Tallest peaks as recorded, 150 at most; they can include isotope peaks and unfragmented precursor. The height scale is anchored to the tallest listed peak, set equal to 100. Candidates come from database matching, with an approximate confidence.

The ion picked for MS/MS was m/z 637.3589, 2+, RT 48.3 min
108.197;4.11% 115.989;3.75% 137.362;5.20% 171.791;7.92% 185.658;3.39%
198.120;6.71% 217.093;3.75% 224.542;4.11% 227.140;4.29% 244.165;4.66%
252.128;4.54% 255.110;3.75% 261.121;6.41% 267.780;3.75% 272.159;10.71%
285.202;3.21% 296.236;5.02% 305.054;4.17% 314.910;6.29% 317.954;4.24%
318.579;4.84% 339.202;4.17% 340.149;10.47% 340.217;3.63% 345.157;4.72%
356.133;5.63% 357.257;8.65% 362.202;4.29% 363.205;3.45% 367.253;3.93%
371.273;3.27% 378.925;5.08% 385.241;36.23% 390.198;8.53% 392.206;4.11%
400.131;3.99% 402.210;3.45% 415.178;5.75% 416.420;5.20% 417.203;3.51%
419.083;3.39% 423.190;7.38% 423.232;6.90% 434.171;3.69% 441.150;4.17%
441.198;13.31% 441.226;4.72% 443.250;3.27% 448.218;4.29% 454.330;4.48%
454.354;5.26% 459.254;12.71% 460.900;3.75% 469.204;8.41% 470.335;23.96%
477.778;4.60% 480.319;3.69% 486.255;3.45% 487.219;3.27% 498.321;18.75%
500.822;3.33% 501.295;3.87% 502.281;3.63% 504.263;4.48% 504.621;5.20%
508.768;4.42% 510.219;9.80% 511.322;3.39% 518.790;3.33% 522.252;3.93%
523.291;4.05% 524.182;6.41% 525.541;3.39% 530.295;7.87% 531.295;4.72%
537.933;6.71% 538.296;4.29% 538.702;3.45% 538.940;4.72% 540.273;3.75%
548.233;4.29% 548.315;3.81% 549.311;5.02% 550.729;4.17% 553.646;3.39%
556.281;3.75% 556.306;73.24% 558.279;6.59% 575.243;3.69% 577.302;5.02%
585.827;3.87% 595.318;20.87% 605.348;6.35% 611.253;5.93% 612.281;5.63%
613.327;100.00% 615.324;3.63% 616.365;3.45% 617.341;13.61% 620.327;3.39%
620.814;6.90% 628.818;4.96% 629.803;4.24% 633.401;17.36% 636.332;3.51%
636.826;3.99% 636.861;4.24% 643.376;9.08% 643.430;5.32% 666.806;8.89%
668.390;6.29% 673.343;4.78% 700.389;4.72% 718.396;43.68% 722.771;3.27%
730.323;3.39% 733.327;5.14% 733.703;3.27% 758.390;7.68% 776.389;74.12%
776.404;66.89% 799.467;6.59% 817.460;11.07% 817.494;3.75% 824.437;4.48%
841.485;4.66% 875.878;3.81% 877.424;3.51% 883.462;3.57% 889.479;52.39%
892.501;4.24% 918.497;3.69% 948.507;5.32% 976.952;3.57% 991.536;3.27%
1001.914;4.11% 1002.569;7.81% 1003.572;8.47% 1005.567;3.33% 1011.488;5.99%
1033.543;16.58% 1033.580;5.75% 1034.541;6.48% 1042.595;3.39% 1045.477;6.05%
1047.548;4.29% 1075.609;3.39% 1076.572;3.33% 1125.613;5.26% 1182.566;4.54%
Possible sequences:
#1 TGILLYGPPGTGK	0.99
Mods: none
Explained intensity: 34%
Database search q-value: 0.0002
Protein: Peroxisomal ATPase PEX1 (PEX1, O43933)
Residues: 875-887
Precursor neutral mass: 1272.703 Da
Stretches of unproven order: T1-I3, G10-K13
Peaks accounted for:
ion	m/z
a3	244.165
b3	272.159
y4	362.202
b4	385.241
y5	459.254
b5-H2O	480.319
b5	498.321
y6-H2O	538.296
y6	556.306
y7-H2O	595.318
y7	613.327
b6-H2O	643.376
y8	776.389
y9	889.479

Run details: The material is from Homo sapiens. Sample details: strain: FreeStyle 293-F; material: cells; treatment: biotinylated GCGR agonist; dose: 1 µM; time: 10 min. Digestion: trypsin.